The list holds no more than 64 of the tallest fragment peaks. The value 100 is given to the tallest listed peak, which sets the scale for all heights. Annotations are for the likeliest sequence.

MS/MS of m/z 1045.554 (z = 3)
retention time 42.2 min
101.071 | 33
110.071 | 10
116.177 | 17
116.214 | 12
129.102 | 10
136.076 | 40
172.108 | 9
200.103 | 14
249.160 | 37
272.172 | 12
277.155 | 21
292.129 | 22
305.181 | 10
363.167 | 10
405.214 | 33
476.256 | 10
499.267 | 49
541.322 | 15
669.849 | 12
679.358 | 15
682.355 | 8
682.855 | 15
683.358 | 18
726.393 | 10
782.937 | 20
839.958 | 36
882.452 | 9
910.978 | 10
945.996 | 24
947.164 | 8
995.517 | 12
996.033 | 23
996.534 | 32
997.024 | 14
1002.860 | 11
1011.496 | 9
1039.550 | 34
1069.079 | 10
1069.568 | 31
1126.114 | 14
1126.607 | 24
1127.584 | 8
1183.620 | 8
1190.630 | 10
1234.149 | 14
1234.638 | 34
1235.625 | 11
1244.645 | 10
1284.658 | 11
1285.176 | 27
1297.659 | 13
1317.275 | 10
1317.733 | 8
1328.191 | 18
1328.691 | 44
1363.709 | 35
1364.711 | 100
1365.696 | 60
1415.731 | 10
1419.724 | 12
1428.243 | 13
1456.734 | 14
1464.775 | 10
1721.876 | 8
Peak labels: 101.071 -> imm(Q), 129.102 -> y1-H2O, 305.181 -> y3, 499.267 -> b8(2+), 541.322 -> b4, 669.849 -> b11(2+), 726.393 -> b12(2+), 782.937 -> b13(2+), 839.958 -> b14(2+), 945.996 -> b16(2+), 996.534 -> y18-H2O(2+), 997.024 -> y18-NH3(2+), 1039.550 -> precursor-H2O(3+), 1069.568 -> y19(2+), 1183.620 -> b20(2+), 1244.645 -> y11, 1297.659 -> y23(2+), 1415.731 -> b24(2+), 1456.734 -> y13
ID: RRLDIPMDQVNLLNPDFLSKFTSETGK
Probability: 90%
Share of listed intensity explained: 31%
Backbone bonds with an ion: 9 of 26
Order not shown by the fragments: R1-D4, I5-D8, Q9-N11, P15-D16, F17-K20, F21-E24, T25-K27

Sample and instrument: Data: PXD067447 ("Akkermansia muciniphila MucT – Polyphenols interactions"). The sample was obtained from Akkermansia muciniphila ATCC BAA-835. Sample conditions: strain: MucT (ATCC BAA-835); material: cells; medium: basal medium; treatment: vehicle control; time: 12 h. The protein sample was treated with trypsin for digestion. The spectra come from Orbitrap Exploris 480, and fragmentation was by HCD.